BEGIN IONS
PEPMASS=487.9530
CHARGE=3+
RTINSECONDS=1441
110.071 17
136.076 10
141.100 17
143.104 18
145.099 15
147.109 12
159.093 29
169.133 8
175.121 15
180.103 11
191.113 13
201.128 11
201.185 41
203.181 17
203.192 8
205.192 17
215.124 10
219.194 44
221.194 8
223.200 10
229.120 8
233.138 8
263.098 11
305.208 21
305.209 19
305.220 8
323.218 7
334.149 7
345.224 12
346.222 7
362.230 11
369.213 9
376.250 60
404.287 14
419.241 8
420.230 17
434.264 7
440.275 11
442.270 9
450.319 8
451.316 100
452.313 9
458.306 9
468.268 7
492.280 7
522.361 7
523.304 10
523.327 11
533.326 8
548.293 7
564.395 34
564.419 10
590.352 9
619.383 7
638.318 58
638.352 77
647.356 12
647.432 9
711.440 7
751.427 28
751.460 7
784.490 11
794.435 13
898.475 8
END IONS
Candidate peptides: {"(+304.21)-AFDLM(+15.99)LK(+304.21)": "99%"}
PTMs: an iTRAQ 8-plex tag on the N-terminus, oxidation on M5 and an iTRAQ 8-plex tag on K7 | Formula: C53[13C]14H112N14[15N]2O17S | Explained intensity: 31% | Bond coverage: 6 of 6 | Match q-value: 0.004 | Observed mass: 1460.837 Da
Ion assignments:
y1+ 451.316
y2+ 564.395
y3+ 711.440
b1+ 376.250
b2+ 523.327
b3+ 638.352
b4+ 751.427
b5+ 898.475

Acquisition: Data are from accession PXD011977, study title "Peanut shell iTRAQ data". This one is from Arachis hypogaea. Experimental condition: run type: fraction series; material: shell; extract: high-pH reversed-phase peptide fraction; itraq channels: mixed treatment conditions. Proteins were subjected to digestion with trypsin. Measurements were performed with TripleTOF 5600 as the instrument.